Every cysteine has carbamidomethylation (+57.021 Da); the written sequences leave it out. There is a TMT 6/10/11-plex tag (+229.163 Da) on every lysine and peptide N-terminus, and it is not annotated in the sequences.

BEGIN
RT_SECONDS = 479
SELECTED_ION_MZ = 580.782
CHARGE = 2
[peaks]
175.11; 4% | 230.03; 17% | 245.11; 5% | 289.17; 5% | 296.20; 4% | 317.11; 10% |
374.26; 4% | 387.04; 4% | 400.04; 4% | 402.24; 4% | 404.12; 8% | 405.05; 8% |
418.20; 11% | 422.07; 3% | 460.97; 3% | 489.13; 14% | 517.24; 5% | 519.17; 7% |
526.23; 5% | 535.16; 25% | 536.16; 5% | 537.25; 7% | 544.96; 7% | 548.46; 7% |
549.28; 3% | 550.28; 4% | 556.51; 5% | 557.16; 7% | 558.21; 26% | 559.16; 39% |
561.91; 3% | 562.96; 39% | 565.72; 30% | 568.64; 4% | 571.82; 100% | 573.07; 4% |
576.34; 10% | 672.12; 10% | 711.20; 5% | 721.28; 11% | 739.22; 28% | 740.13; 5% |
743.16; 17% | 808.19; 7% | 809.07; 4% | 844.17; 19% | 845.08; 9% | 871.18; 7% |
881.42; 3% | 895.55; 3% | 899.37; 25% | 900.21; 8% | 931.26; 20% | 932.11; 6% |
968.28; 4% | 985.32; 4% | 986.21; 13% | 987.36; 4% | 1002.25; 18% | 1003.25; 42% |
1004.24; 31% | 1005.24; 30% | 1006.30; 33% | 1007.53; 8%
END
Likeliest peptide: STASYCSR
Certainty: secure
PTMs: only the fixed ones; Explained intensity: 42%; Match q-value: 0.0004
Peak annotations:
- y1, 175.11
- y3, 422.07
- y5, 672.12
- y6, 743.16
- y7, 844.17
- b1, 317.11
- b2, 418.20
- b3, 489.13
- b4, 576.34
- b5, 739.22
- b6, 899.37
- b7, 986.21
- y3-H2O, 404.12
- b2-H2O, 400.04
- b4-H2O, 558.21
- b5-H2O, 721.28
- b7-H2O, 968.28
- a1, 289.17
- parent-H2O^2, 571.82
- b5 iso1, 740.13
- y7 iso1, 845.08
- b6 iso1, 900.21
- b7 iso1, 987.36

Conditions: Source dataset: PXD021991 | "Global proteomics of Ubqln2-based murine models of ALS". The study covers Homo sapiens and Mus musculus. Sample conditions: material: hippocampus; tmt channels: Ubqln2 knockout and wild type littermates mixed; method: TMT10-plex SPS-MS3, Orbitrap Fusion; fraction: 10. Proteolysis: trypsin. Fragmented using CID. The fragment scans are low resolution (about ±0.5 m/z).